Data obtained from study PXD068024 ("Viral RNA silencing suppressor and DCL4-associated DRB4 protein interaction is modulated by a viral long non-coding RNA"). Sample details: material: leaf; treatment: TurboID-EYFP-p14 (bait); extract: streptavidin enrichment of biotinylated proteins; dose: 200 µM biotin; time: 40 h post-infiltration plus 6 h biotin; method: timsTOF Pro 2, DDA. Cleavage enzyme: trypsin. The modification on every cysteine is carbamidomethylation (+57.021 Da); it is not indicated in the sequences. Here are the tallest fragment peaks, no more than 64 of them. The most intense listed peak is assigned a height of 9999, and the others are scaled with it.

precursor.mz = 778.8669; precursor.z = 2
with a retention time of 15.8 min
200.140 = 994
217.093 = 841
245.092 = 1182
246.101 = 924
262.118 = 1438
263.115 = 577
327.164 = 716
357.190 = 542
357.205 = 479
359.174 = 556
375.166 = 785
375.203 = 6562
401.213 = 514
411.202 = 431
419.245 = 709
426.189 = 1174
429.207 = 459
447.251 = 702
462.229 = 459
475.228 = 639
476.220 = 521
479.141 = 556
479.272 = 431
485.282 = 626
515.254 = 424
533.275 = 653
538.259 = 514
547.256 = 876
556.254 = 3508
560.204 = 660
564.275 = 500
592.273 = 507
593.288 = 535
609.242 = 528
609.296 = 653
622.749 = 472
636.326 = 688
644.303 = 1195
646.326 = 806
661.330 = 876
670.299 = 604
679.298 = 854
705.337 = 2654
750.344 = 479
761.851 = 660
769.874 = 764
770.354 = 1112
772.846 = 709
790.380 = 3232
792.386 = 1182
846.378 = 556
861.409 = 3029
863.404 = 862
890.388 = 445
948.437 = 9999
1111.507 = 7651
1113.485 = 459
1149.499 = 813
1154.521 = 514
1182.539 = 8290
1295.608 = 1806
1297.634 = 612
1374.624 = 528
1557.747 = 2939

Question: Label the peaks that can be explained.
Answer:
y5+	661.330
y6+ +E	790.380
y7+ +A	861.409
y8+ +S	948.437
y9+ +Y	1111.507
y9++	556.254
y10+ +A	1182.539
y11+ +L	1295.608
y12++ +N	705.337
b2+ +FN	262.118
b3+ +L	375.203
b5+ +AY	609.296
y5-NH3+	644.303
y9-H2O++	547.256
b2-NH3+	245.092
b3-H2O+	357.190
b4-NH3+	429.207
b5-NH3+	592.273
b6-NH3+	679.298
b7-NH3+	750.344
precursor-H2O++	769.874
precursor-NH3++	770.354

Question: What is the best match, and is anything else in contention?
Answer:
1. FNLAYSAEDENKR [99%]

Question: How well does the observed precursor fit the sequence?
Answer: Theoretical m/z = 778.8706, thus error = -4.8 ppm.

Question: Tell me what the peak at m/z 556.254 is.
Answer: m/z 556.254 = y9++; the last 9 residues (YSAEDENKR), charge 2+.

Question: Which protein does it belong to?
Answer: threonine--tRNA ligase (LOC104241330, A0A1U7Y6Y6, Nicotiana sylvestris), residues 581 to 593; number of other genes with the same peptide: 2.

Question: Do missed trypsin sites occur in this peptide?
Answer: 1 (after K12).